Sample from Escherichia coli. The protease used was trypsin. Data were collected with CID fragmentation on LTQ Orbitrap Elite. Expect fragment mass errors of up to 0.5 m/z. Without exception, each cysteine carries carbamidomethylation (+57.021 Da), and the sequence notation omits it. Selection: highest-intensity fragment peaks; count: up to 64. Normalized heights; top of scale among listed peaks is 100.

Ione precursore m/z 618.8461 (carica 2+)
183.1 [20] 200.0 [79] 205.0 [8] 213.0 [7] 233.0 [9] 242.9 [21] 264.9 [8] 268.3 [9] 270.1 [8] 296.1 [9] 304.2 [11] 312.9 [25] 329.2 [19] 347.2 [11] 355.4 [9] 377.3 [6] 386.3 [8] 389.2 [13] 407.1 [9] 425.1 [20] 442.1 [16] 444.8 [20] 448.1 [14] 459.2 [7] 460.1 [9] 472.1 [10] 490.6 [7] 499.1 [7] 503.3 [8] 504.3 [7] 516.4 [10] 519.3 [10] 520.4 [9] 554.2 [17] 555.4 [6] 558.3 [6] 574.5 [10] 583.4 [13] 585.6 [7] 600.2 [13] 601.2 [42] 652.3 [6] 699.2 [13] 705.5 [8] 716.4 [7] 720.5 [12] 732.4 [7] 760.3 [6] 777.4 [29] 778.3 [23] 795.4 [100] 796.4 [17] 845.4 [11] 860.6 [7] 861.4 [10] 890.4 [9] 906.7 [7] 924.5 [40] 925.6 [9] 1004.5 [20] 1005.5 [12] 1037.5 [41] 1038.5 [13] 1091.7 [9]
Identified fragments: b2-NH3+ 183.1 | b2+ 200.0 | b3-NH3+ 296.1 | y3+ 377.3 | b4-NH3+ 425.1 | b4+ 442.1 | y4+ 448.1 | y9++ 519.3 | y10++ 583.4 | b6+ 652.3 | y7-H2O+ 777.4 | y7+ 795.4 | y7+ isotope 796.4 | y8+ 924.5 | y8+ isotope 925.6 | y9+ 1037.5 | y9+ isotope 1038.5
Proposed sequence: AQIEPLHAMVK (confidence 99%)
Modifications: none
Calculated monoisotopic mass: 1235.6696 Da
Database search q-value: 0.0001
Source protein: DNA polymerase I (polA, P00582)
Residues: 90-100
Species: Escherichia coli